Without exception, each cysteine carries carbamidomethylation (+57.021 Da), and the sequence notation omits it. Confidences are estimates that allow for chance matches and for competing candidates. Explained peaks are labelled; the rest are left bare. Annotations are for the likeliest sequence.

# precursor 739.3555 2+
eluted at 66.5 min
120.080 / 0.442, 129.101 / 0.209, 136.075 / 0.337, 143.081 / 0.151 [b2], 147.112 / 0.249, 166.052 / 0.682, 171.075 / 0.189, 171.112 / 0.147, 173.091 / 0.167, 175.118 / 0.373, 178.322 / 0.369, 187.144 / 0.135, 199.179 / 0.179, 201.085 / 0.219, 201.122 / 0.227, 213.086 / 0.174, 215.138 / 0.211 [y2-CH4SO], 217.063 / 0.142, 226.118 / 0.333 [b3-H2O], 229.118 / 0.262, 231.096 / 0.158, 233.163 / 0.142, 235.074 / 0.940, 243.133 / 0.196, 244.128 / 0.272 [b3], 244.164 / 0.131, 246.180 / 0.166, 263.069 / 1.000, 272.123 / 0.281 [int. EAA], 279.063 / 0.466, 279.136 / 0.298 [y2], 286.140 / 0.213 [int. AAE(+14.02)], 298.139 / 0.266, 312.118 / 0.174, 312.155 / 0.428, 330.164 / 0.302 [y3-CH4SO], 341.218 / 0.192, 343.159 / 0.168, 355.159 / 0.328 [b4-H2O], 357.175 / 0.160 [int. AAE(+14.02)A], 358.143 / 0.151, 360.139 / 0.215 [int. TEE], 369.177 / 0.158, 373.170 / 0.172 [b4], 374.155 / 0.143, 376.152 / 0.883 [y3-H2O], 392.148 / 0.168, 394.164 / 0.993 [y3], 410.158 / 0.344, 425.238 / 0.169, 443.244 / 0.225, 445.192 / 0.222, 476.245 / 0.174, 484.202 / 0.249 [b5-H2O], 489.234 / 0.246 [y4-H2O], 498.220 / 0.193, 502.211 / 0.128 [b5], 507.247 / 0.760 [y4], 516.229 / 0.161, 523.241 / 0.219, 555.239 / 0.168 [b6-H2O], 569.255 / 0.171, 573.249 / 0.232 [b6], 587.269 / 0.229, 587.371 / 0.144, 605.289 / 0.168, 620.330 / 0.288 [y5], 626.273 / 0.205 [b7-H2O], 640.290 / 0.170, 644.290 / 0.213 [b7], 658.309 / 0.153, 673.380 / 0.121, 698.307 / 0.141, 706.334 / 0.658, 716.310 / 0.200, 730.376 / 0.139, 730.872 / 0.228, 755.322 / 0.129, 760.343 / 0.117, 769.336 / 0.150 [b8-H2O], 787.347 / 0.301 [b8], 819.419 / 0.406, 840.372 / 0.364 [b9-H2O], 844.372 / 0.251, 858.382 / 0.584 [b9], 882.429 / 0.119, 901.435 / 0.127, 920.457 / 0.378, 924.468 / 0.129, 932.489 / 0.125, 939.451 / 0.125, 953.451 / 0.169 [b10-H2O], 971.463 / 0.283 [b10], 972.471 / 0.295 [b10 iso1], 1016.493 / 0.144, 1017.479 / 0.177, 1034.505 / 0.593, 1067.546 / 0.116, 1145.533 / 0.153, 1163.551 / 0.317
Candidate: AATEEAAE(+14.02)ALIDM(+15.99)L
Confidence in the match: moderate
Competing matches: AATEE(+14.02)AAEALIDM(+15.99)L, very low
The doubt is over which residue is modified.

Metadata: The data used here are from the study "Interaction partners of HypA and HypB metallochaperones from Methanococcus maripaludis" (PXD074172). The biological material was derived from Methanococcus maripaludis. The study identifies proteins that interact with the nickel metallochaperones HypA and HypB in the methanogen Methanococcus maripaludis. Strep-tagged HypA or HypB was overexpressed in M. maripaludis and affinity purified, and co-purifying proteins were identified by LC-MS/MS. Sample conditions: material: Strep-Tactin affinity-purified protein complexes. Protein cleavage by trypsin. The data come from Orbitrap Fusion Lumos.